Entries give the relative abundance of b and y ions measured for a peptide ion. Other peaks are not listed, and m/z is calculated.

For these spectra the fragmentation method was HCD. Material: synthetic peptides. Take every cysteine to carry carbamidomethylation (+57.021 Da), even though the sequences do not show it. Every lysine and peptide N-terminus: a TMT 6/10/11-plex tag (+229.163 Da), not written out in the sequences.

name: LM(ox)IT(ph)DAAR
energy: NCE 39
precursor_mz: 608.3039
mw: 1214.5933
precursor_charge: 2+
         m/e       I(rel)          Ion
======================================
     175.119           62           y1
     246.156            7           y2
     317.193          100           y3
     343.254           28           b1
     432.220           11           y4
     490.290            8           b2
     603.374            2           b3

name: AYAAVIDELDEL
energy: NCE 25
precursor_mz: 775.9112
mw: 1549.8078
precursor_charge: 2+
         m/e       I(rel)          Ion
======================================
     132.102            2           y1
     261.145           10           y2
     301.207            3           b1
     376.171            8           y3
     464.271            3           b2
     489.255            5           y4
     535.308            8           b3
     606.345           26           b4
     705.413          100           b5
     818.497           79           b6
     933.524           32           b7
    1062.567           53           b8
    1175.651           26           b9
    1290.678           21          b10

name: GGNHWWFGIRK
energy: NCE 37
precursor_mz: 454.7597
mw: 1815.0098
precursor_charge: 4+
         m/e       I(rel)          Ion
======================================
     287.192            3           b1
     298.161           11       b4(2+)
     344.213            9           b2
     351.745            5       y4(2+)
     376.276           16           y1
     391.201            7       b5(2+)
     425.279           26       y5(2+)
     453.594            4       y8(3+)
     458.256           80           b3
     518.319          100       y6(2+)
     595.315           32           b4
     611.358           58       y7(2+)
     702.482            2           y4
     849.551            2           y5

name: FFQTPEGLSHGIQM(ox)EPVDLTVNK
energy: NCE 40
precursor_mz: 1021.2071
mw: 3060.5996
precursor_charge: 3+
         m/e       I(rel)          Ion
======================================
     376.276           76           y1
     377.239           59           b1
     490.319           73           y2
     524.307           40           b2
     589.387           36           y3
     652.366           82           b3
     687.356            9      b10(2+)
     690.435           38           y4
     715.867           29      b11(2+)
     753.413          100           b4
     759.905            2      y11(2+)
     803.519           36           y5
     836.438            4      b13(2+)
     918.546           23           y6
     979.509           25           b6
    1017.614            4           y7
    1036.530           46           b7
    1106.578            3      y18(2+)
    1114.667           34           y8
    1149.614           32           b8
    1236.646           33           b9
    1243.710            5           y9
    1373.705            3          b10
    1430.727            4          b11

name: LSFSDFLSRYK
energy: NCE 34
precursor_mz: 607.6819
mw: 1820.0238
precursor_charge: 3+
         m/e       I(rel)          Ion
======================================
     343.254            7           b1
     376.276            7           y1
     521.816          100       y6(2+)
     539.339           11           y2
     641.853            4       b9(2+)
     739.896           11      y10(2+)
     779.414           33           b5
     926.482            4           b6

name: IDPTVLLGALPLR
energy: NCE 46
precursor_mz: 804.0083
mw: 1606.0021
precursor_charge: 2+
         m/e       I(rel)          Ion
======================================
     175.119           53           y1
     288.203            3           y2
     343.254           31           b1
     385.256           26           y3
     458.281          100           b2
     498.340            6           y4
     555.334            4           b3
     569.377            3           y5
     626.398            9           y6
     656.382           21           b4
     739.482            7           y7
     755.450           33           b5
     852.567            6           y8
     868.534           16           b6
     951.635            3           y9
     981.618            3           b7
    1038.640            6           b8
    1052.683            1          y10
    1109.677            2           b9
    1149.735           39          y11
    1264.762            2          y12

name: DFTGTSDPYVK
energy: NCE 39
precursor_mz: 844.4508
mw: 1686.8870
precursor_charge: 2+
         m/e       I(rel)          Ion
======================================
     345.197           80           b1
     376.276           78           y1
     475.344           33           y2
     492.266           27           b2
     593.313           16           b3
     638.407            8           y3
     650.335           12           b4
     735.460          100           y4
     751.382            9           b5
     838.414            7           b6
     850.487            3           y5
     937.519            2           y6
     953.441           64           b7
    1038.567            1           y7
    1050.494            1           b8
    1095.588            3           y8
    1196.636            2           y9
    1213.557            4           b9
    1312.626            2          b10

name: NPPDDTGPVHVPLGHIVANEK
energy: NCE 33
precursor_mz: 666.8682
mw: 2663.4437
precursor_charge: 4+
         m/e       I(rel)          Ion
======================================
     310.184            2       y3(2+)
     344.213           26           b1
     376.276           28           y1
     395.237            1       y5(2+)
     441.266            3           b2
     451.779            1       y6(2+)
     505.318           19           y2
     514.970            3      y12(3+)
     520.309            5       y7(2+)
     548.819            3       y8(2+)
     580.344            3      y14(3+)
     588.307           98      b15(3+)
     599.351            2      y15(3+)
     605.361            1       y9(2+)
     619.361           55           y3
     626.002           27      b16(3+)
     630.315           70      b10(2+)
     633.033            6      y16(3+)
     653.346           14           b4
     653.888           46      y10(2+)
     659.025           12      b17(3+)
     679.849           76      b11(2+)
     682.704            5      b18(3+)
     690.398          100           y4
     703.422           13      y11(2+)
     720.718            2      b19(3+)
     728.375            2      b12(2+)
     763.732            1      b20(3+)
     768.373           27           b5
     771.951            8      y12(2+)
     774.420            5      y20(3+)
     784.917           11      b13(2+)
     789.467           76           y5
     813.428           72      b14(2+)
     821.486            1      y13(2+)
     869.420            4           b6
     870.012            3      y14(2+)
     881.957           31      b15(2+)
     902.551           12           y6
     926.442           18           b7
     938.499            1      b16(2+)
    1122.563           14           b9
    1259.622            1          b10
    1306.768            3          y10
    1358.690            2          b11

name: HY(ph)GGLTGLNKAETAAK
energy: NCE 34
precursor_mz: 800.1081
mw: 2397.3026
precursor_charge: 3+
         m/e       I(rel)          Ion
======================================
     367.229          100           b1
     376.276           81           y1
     447.313           60           y2
     498.231            7       b7(2+)
     518.350           41           y3
     588.871           34       y7(2+)
     610.259           34           b2
     619.398           66           y4
     645.893           42       y8(2+)
     667.280           11           b3
     702.435           17       y9(2+)
     724.302           11           b4
     730.945           43      y10(2+)
     748.440           61           y5
     781.469           41      y11(2+)
     790.424           42      b10(2+)
     819.477           50           y6
     825.942           28      b11(2+)
     837.386           14           b5
     838.011           14      y12(2+)
     866.522           12      y13(2+)
     890.463           33      b12(2+)
     895.033           45      y14(2+)
     940.987            6      b13(2+)
    1012.024            8      b15(2+)
    1016.548           31      y15(2+)
    1108.539            8           b8
    1222.582            9           b9

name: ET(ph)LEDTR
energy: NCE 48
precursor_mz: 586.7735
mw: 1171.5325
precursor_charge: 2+
         m/e       I(rel)          Ion
======================================
     175.119           29           y1
     276.167          100           y2
     359.213           12           b1
     391.194            3           y3
     633.320            2           y5

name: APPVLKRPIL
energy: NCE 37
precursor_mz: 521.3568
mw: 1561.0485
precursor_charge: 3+
         m/e       I(rel)          Ion
======================================
     132.102            2           y1
     245.186            1           y2
     301.207           56           b1
     342.239            7           y3
     398.260           15           b2
     428.303            2       y5(2+)
     484.845            2       y6(2+)
     498.340            4           y4
     532.865           17       b6(2+)
     534.379            1       y7(2+)
     582.905           12       y8(2+)
     594.381           15           b4
     610.916            7       b7(2+)
     631.432          100       y9(2+)
     707.465            4           b5
     968.682            1           y6
    1164.803            3           y8
    1261.856            1           y9

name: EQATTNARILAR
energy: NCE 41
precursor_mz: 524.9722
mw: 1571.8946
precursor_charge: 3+
         m/e       I(rel)          Ion
======================================
     175.119          100           y1
     246.156           18           y2
     314.716            4       y5(2+)
     350.235           11       y6(2+)
     359.213           16           b1
     359.240           16           y3
     407.256            4       y7(2+)
     457.780            4       y8(2+)
     472.324           44           y4
     487.271           63           b2
     508.304            7       y9(2+)
     543.823           11      y10(2+)
     551.296           32       b8(2+)
     558.308           56           b3
     607.852           40      y11(2+)
     659.356           30           b4
     664.380           23      b10(2+)
     699.899           21      b11(2+)
     760.404           12           b5
     813.505            4           y7
     874.447           11           b6
     914.553            2           y8
     945.484            5           b7
    1086.638            2          y10
    1214.669            5           b9

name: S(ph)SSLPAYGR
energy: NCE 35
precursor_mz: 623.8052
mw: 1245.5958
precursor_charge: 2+
         m/e       I(rel)          Ion
======================================
     175.119           43           y1
     232.140           19           y2
     395.204           12           y3
     397.169           35           b1
     466.241            5           y4
     484.201            4           b2
     563.294          100           y5
     571.233            8           b3
     676.378           26           y6
     684.317           30           b4
     763.410           19           y7
     850.442           53           y8
     852.407           24           b6
    1015.470            6           b7
    1072.491            3           b8

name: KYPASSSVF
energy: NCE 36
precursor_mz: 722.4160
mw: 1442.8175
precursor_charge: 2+
         m/e       I(rel)          Ion
======================================
     166.086            7           y1
     265.155            5           y2
     459.794           22       b4(2+)
     503.310           32       b5(2+)
     546.826           54       b6(2+)
     587.428           26           b1
     590.342          100       b7(2+)
     639.877           18       b8(2+)
     694.341            3           y7
     750.491           18           b2
     857.404            3           y8
     918.581            6           b4
    1005.613            6           b5
    1092.645            6           b6
    1179.677           10           b7